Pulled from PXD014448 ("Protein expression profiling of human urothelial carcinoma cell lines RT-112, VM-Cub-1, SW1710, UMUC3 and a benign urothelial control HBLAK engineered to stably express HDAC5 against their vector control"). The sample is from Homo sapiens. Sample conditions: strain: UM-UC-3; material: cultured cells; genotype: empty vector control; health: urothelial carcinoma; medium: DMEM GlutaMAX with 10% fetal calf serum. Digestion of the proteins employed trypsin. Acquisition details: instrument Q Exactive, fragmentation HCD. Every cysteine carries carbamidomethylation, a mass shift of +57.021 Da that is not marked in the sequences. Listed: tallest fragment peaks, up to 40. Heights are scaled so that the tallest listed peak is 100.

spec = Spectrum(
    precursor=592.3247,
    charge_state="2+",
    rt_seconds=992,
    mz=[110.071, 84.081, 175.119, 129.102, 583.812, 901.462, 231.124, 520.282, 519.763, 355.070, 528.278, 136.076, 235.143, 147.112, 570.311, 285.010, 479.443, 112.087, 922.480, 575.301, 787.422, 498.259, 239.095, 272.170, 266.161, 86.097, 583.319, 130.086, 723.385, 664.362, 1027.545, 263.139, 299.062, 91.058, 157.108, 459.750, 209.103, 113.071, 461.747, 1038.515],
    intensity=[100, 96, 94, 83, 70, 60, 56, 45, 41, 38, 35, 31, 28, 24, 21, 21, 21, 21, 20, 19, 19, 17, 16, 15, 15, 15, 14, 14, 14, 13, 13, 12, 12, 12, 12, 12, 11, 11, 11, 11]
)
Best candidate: KHNQRPTFR, probability 99%
PTMs: none | Chemical formula: C51H82N20O13 | Calculated monoisotopic mass: 1182.6370 Da | Bond coverage: 4 of 8 | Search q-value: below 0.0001 | Protein: Filamin-A (FLNA, P21333) | Position in protein: 92-100 | Taxon: Homo sapiens | Residues the ladder does not order: N3-R5, P6-F8
Peaks accounted for:
* 84.081 = immonium K-NH3
* 110.071 = immonium H
* 112.087 = immonium R-NH3
* 157.108 = y1-H2O+
* 175.119 = y1+
* 266.161 = b2+
* 459.750 = y7++
* 519.763 = y8-NH3++
* 520.282 = y4+
* 528.278 = y8++
* 583.319 = prec-H2O++
* 583.812 = prec-NH3++
* 664.362 = b5+
* 787.422 = y6-NH3+
* 901.462 = y7-NH3+
* 1038.515 = y8-NH3+